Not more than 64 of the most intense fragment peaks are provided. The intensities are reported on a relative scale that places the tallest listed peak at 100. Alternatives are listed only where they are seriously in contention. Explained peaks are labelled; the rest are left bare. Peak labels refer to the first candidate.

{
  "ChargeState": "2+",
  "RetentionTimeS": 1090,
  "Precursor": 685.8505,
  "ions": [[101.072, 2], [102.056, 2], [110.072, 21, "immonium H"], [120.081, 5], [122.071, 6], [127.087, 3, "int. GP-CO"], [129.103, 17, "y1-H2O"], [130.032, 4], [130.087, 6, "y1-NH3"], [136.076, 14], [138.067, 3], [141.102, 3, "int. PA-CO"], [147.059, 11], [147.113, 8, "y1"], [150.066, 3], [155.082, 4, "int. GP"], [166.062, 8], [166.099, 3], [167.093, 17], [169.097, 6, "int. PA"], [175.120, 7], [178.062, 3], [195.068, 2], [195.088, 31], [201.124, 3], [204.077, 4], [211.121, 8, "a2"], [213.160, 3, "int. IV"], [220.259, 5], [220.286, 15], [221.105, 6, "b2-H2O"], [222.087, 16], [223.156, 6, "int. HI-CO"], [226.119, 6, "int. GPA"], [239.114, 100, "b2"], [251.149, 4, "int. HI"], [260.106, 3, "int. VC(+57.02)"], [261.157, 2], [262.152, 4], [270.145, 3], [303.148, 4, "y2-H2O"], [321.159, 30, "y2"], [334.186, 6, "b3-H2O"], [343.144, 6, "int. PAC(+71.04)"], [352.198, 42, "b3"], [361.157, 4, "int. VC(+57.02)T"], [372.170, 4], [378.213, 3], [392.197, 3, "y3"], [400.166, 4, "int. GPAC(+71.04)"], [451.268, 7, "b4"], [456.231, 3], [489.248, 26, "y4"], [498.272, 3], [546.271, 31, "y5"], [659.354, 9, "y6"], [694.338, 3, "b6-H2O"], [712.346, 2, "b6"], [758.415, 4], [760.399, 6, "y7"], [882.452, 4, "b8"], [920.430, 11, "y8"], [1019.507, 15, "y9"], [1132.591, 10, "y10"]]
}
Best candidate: THIVC(+57.02)TLGPAC(+71.04)K (prob. 90%)
Molecular formula: C58H99N17O17S2 | Calculated monoisotopic mass: 1369.6846 Da | Error: +1.3 ppm | Matched intensity: 69% | Bonds covered: 10 of 11 | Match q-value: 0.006 | Organism: Plasmodium falciparum | Observed mass: 1369.686 Da | Order not shown by the fragments: T1-H2

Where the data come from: Sampled organism(s): Plasmodium falciparum 3D7. The sample: genotype: episomal PfRbx1-myc expression; treatment: Myc-Trap immunoprecipitation; extract: anti-Myc immunoprecipitate eluate. The protease here was trypsin. Fragment spectra were generated by HCD and measured on Q Exactive HF.